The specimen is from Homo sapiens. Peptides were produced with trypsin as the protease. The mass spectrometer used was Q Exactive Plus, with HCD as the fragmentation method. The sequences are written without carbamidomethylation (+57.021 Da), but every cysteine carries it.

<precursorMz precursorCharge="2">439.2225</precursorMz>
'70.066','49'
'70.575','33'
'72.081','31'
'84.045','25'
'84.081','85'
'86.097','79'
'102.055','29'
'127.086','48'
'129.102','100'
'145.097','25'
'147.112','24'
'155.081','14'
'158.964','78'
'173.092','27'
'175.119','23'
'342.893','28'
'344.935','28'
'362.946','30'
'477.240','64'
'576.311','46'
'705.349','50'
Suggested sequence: ATEVSSQR
Reliability: high, 99%
Mass error: +0.4 ppm
Backbone bonds with an ion: 4 of 7
Source protein: High affinity cAMP-specific and IBMX-insensitive 3',5'-cyclic phosphodiesterase 8A (PDE8A, O60658)
Residues: 369-376
Taxon: Homo sapiens
Order not fixed by the main ion series: A1-T2, S5-Q7
Annotated peaks: 477.24 -> y4 | 705.35 -> y6 | 576.31 -> y5 | 72.08 -> imm. V | 102.06 -> imm. E | 173.09 -> b2 | 145.10 -> a2 | 84.05 -> imm. E-H2O | 175.12 -> y1 | 155.08 -> b2-H2O